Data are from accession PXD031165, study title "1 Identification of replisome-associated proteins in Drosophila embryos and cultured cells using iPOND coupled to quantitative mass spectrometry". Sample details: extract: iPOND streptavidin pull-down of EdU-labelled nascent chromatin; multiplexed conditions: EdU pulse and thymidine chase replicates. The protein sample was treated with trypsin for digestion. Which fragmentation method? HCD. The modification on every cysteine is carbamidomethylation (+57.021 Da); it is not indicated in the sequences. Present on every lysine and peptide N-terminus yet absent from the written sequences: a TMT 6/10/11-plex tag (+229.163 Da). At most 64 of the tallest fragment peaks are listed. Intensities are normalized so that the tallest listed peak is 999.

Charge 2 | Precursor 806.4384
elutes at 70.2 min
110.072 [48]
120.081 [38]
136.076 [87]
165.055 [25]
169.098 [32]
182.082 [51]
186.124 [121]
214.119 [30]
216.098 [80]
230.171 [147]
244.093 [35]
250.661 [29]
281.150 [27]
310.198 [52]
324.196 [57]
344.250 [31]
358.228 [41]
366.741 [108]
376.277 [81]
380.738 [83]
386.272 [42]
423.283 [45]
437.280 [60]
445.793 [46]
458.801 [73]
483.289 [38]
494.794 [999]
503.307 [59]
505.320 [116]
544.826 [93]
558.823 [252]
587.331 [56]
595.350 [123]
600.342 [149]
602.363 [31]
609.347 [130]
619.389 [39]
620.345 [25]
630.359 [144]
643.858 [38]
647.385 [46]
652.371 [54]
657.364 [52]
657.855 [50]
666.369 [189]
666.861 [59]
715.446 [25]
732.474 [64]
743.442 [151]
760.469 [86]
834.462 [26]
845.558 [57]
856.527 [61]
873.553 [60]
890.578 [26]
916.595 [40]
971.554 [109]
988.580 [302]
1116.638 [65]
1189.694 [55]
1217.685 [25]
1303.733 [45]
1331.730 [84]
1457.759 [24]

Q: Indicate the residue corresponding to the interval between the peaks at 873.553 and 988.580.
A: For a gap of 115.027, the match is aspartate (D), with residue mass 115.027.

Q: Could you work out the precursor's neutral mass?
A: Subtract 1.00728 from the m/z and multiply the result by 2: 1610.862 Da.

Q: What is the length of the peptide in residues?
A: The peptide is 11 residues long.

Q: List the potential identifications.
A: {"RNFILDQTNVY": "99%"}

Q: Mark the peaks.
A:
y1 182.082
y2 281.150
b1 386.272
b3 647.385
b4 760.469
b5 873.553
b5++ 437.280
b6 988.580
b6++ 494.794
b7 1116.638
b7++ 558.823
b8 1217.685
b8++ 609.347
b9 1331.730
b9++ 666.369
b2-NH3 483.289
b3-NH3 630.359
b4-NH3 743.442
b5-NH3 856.527
b6-NH3 971.554
b8-H2O++ 600.342
b9-H2O++ 657.364
b9-NH3++ 657.855
a3 619.389
a4 732.474
a5 845.558
a8 1189.694
a9 1303.733
internal NV-CO 186.124
internal NV 214.119
internal TN 216.098
internal DQ 244.093
imm(F) 120.081
imm(Y) 136.076
whole tag 230.171

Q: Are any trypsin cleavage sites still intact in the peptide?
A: Yes, 1: after R1.

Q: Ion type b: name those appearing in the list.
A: b1, b3, b4, b5, b6, b7, b8 and b9.